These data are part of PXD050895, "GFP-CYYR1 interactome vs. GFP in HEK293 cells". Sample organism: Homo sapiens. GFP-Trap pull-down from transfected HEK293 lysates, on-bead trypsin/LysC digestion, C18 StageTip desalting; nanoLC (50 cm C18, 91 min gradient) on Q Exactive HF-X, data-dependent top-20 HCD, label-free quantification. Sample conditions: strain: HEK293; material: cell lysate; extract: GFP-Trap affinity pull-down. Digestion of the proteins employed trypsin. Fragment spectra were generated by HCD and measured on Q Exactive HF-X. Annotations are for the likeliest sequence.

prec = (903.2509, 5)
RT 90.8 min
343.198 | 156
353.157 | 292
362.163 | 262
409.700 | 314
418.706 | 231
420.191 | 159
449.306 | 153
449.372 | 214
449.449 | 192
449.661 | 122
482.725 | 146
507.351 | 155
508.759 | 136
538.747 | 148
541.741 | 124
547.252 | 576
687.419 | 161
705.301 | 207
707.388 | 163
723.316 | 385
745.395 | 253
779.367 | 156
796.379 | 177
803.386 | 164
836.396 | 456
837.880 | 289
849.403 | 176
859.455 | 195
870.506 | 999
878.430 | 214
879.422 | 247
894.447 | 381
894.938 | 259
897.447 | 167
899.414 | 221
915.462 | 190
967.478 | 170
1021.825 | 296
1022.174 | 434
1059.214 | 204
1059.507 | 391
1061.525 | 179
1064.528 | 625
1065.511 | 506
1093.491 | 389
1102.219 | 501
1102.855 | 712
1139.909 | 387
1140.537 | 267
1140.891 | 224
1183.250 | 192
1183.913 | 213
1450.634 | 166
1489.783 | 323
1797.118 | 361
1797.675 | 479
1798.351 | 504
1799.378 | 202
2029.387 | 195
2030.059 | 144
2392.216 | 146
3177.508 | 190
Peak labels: y6 687.419; y8 +GD 859.455; y13 1489.783; y13++ 745.395; b6 723.316; b6++ 362.163; b7 +I 836.396; b7++ 418.706; b8++ +Q 482.725; b9 +E 1093.491; b9++ 547.252; b6-H2O 705.301; b6-H2O++ 353.157; b7-H2O++ 409.700; b9-NH3++ 538.747; int TIQ 343.198
Best match: HQNQNTIQELLQNCSDCLMRAELIVQPELKYGDGIQLTR (possible, 60%)